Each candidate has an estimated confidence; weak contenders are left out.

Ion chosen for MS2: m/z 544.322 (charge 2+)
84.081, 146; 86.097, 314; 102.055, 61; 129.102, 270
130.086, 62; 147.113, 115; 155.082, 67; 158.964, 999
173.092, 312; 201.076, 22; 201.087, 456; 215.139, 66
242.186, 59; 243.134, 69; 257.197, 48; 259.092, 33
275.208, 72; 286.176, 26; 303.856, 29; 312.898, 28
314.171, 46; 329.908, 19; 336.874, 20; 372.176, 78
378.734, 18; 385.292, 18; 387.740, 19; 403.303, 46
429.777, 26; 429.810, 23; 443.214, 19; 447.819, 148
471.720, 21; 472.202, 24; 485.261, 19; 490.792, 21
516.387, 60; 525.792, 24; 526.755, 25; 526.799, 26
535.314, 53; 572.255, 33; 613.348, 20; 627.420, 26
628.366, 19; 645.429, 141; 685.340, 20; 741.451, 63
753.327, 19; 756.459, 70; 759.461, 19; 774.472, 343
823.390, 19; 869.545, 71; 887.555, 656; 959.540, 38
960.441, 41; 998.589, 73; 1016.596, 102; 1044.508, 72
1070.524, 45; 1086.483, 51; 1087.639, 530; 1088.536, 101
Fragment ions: imm. K-NH3 84.08, imm. L/I 86.10, imm. E 102.06, y1-H2O 129.10, y1-NH3 130.09, y1 147.11, a2 173.09, b2 201.09, EI-CO internal 215.14, LK internal 242.19, EI internal 243.13, y2-H2O 257.20, EE internal 259.09, y2 275.21, a3 286.18, b3 314.17, EIE internal 372.18, y6-H2O++ 378.73, y3-H2O 385.29, y6++ 387.74, y3 403.30, b4 443.21, IEEL internal 485.26, y4 516.39, parent-H2O++ 535.31, b5 572.26, y5-H2O 627.42, y5 645.43, b6 685.34, y6-H2O 756.46, y6 774.47, y7-H2O 869.55, y7 887.56, y8-H2O 998.59, y8 1016.60, parent 1087.64
Candidate peptides:
#1 AEIEELKKK (near certain)
Elemental formula: C48H86N12O16 | Monoisotopic mass: 1086.6285 Da | Backbone bonds with an ion: 8 of 8 | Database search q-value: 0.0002 | Measured neutral mass: 1086.629 Da | Stretches of unproven order: none

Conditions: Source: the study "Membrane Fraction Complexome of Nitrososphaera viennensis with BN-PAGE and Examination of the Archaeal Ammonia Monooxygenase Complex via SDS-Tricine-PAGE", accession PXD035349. Taxonomy: Nitrososphaera viennensis EN76. Recorded for this sample: strain: EN76; material: membrane fraction; medium: freshwater medium with ammonium chloride and pyruvate; setting: continuous bioreactor culture; extract: n-dodecyl-beta-D-maltoside solubilised membrane proteins, gel bands. The protease here was trypsin. Instrument used: Q Exactive HF. Fragment m/z values are singly charged equivalents where a charge could be assigned, and as recorded otherwise.